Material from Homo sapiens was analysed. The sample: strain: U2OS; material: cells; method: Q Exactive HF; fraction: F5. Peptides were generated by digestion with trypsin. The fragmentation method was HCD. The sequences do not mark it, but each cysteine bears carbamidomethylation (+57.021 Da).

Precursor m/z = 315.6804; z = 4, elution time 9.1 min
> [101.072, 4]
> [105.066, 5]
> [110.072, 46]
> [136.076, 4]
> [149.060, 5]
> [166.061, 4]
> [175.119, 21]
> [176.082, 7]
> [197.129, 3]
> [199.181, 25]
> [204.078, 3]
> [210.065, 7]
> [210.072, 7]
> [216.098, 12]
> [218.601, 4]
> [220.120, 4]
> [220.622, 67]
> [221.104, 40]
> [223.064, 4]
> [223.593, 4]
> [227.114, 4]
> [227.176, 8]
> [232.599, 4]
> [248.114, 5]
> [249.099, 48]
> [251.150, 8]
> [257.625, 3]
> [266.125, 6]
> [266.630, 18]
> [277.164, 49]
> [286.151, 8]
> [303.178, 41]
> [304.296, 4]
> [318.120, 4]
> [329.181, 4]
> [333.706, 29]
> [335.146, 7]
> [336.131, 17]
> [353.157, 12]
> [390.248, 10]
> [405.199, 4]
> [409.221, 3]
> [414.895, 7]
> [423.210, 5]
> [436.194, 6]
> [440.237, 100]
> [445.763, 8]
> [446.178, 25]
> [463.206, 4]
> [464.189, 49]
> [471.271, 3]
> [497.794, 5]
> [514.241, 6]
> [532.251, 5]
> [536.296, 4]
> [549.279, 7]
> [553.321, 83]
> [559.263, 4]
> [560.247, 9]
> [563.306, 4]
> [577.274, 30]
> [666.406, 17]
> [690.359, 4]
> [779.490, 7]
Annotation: a1 101.072, imm(H) 110.072, y1 175.119, internal LI-CO 199.181, internal SQ 216.098, y3^2 220.622, internal LI 227.176, b4-NH3^2 232.599, b2-H2O 248.114, b2-NH3 249.099, internal IH 251.150, b2 266.125, y4^2 277.164, y2-NH3 286.151, y2 303.178, internal SQL 329.181, y5^2 333.706, b3-H2O 335.146, b3-NH3 336.131, b3 353.157, y6^2 390.248, y3-NH3 423.210, y3 440.237, y7-NH3^2 445.763, b4-H2O 463.206, b4-NH3 464.189, y8^2 497.794, y4-NH3 536.296, y4 553.321, b5-NH3 577.274, y5 666.406, b6-NH3 690.359, y6 779.490
Plausible peptides:
* QHSQLIIHQR: 0.80
* QHSQLILHQR: 0.15
I/L variants: identical fragment masses.